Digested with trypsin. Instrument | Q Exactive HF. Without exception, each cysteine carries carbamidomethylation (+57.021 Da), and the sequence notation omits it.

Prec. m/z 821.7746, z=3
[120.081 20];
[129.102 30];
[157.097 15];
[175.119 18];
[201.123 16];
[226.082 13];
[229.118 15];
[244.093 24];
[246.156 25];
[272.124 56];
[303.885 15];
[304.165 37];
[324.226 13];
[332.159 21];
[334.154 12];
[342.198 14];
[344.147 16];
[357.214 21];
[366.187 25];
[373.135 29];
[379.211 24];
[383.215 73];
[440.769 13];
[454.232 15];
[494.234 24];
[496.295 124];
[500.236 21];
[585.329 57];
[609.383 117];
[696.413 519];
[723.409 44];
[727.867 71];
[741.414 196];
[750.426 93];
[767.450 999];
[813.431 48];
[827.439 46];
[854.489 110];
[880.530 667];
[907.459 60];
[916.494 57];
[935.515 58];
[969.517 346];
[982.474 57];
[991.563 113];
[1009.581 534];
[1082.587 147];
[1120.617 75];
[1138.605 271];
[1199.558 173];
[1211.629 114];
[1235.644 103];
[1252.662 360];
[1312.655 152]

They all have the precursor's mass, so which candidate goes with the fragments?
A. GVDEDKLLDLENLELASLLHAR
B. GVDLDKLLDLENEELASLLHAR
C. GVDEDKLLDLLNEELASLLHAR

Pick B, GVDLDKLLDLENEELASLLHAR. Matched b and y ions stand at 13 for A, 20 for B and 16 for C.

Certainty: secure, 99%
Peaks accounted for: 129.102 a2; 157.097 b2; 175.119 y1; 201.123 internal-SL; 226.082 internal-EN-H2O; 229.118 internal-DL; 244.093 internal-EN; 246.156 y2; 272.124 b3; 344.147 internal-DLD; 357.214 internal-LDK; 366.187 y3-NH3; 373.135 internal-ENE; 383.215 y3; 440.769 y8++; 496.295 y4; 500.236 b5; 609.383 y5; 696.413 y6; 723.409 b7-H2O; 727.867 b13++; 741.414 b7; 750.426 y7-NH3; 767.450 y7; 854.489 b8; 880.530 y8; 969.517 b9; 991.563 y9-H2O; 1009.581 y9; 1120.617 y10-H2O; 1138.605 y10; 1211.629 b11; 1235.644 y11-NH3; 1252.662 y11